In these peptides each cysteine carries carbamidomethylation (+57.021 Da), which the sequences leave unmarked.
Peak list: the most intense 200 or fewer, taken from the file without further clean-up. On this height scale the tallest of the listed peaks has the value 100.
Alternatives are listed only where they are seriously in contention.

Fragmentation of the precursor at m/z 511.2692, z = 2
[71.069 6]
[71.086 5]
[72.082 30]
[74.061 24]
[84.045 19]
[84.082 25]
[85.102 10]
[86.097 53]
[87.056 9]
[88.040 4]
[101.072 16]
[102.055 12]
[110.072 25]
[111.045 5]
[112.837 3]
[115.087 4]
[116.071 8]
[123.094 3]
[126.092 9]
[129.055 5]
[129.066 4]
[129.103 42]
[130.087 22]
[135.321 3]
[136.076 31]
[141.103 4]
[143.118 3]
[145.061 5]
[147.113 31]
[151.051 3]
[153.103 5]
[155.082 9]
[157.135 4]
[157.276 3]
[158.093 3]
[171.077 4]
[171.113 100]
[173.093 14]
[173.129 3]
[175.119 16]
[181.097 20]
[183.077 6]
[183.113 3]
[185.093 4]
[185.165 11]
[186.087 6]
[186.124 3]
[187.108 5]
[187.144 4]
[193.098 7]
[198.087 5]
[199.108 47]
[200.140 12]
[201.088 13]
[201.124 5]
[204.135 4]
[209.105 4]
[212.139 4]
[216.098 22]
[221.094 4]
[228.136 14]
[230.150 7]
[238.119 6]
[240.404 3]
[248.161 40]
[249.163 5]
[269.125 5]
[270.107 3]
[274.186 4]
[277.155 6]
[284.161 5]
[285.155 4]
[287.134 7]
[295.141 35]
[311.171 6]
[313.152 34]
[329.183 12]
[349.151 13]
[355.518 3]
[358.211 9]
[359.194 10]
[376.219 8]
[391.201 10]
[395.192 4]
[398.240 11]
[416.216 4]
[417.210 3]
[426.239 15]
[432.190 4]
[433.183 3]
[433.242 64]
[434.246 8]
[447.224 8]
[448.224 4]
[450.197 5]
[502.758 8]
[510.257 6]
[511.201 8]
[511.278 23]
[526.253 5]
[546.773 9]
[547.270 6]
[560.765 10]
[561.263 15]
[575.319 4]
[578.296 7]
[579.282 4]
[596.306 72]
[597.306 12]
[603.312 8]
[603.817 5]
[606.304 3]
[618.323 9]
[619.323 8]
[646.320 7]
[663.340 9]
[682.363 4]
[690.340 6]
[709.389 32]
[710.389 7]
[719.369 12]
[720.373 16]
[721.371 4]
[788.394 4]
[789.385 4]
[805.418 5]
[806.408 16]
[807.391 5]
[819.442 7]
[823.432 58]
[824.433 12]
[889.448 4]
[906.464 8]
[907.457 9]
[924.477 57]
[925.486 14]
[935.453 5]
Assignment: PTNLYGQTK
How sure: 99%
Modified residues: none | Chemical formula: C45H72N12O15 | Calculated mass: 1020.5240 Da | Mass error: -0.2 ppm | Matched intensity: 69% | Bond coverage: 8 of 8 | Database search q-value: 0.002 | Source protein: RmlD-like substrate binding domain-containing protein (FUG_LOCUS104009, A0A2H3G2X5) | Position in protein: 133-141 | Precursor neutral mass: 1020.524 Da | Order not fixed by the main ion series: none
Peak annotations:
147.113 → y1 +K
248.161 → y2 +T
376.219 → y3 +Q
433.242 → y4 +G
596.306 → y5 +Y
709.389 → y6 +L
823.432 → y7 +N
924.477 → y8 +T
199.108 → b2 +PT
313.152 → b3 +N
426.239 → b4 +L
646.320 → b6 +YG
129.103 → y1-H2O
130.087 → y1-NH3
230.150 → y2-H2O
358.211 → y3-H2O
359.194 → y3-NH3
416.216 → y4-NH3
578.296 → y5-H2O
579.282 → y5-NH3
805.418 → y7-H2O
806.408 → y7-NH3
906.464 → y8-H2O
907.457 → y8-NH3
181.097 → b2-H2O
295.141 → b3-H2O
171.113 → a2
285.155 → a3
398.240 → a4
618.323 → a6
502.758 → prec-NH3^2
158.093 → internal GQ-CO
186.087 → internal GQ
193.098 → internal YG-CO
198.087 → internal TN-H2O
200.140 → internal NL-CO
216.098 → internal TN
221.094 → internal YG
228.136 → internal NL
249.163 → internal LY-CO
269.125 → internal GQT-H2O
277.155 → internal LY
287.134 → internal GQT
311.171 → internal TNL-H2O
329.183 → internal TNL
349.151 → internal YGQ
391.201 → internal NLY
450.197 → internal YGQT
74.061 → Imm-T
84.045 → Imm-Q-NH3
84.082 → Imm-K-NH3
86.097 → Imm-L/I
87.056 → Imm-N
101.072 → Imm-Q
136.076 → Imm-Y
434.246 → y4 isotope
597.306 → y5 isotope
710.389 → y6 isotope
824.433 → y7 isotope
925.486 → y8 isotope

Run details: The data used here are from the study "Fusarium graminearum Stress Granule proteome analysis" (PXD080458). Sample from Fusarium graminearum. The sample: extract: stress granule-enriched fraction. Peptides were produced with trypsin as the protease. MS/MS acquired on Q Exactive.